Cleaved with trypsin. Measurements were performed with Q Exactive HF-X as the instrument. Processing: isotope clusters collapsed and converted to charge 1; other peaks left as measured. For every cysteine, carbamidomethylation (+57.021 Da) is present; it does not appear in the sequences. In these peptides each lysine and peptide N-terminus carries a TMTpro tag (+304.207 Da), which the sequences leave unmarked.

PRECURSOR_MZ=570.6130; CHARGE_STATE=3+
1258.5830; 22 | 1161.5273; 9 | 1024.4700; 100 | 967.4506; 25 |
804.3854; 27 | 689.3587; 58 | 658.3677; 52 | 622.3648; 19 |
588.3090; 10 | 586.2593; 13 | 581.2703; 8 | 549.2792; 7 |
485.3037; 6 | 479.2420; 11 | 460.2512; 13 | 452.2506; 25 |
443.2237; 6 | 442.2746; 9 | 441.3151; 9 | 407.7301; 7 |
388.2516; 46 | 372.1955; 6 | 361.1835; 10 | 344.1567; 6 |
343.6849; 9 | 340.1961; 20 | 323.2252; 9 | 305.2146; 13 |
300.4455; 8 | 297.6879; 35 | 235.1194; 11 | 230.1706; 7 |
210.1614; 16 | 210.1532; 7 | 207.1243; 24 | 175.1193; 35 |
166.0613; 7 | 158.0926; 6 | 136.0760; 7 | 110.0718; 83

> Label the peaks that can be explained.
175.1193 (y1), 361.1835 (y3), 460.2512 (y4), 588.3090 (y5), 689.3587 (y6), 804.3854 (y7), 967.4506 (y8), 1024.4700 (y9), 1161.5273 (y10), 581.2703 (y10++), 1258.5830 (y11), 452.2506 (b1), 343.6849 (b3++), 372.1955 (b4++), 158.0926 (y1-NH3), 344.1567 (y3-NH3), 443.2237 (y4-NH3), 485.3037 (b2-CH4SO), 622.3648 (b3-CH4SO), 658.3677 (a3), 549.2792 (parent-CH4SO+++), 207.1243 (int. PH-CO), 235.1194 (int. PH), 110.0718 (imm. H), 136.0760 (imm. Y), 305.2146 (whole tag)

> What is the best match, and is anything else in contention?
M(+15.99)PHGYDTQVGER
Match probability: 0.99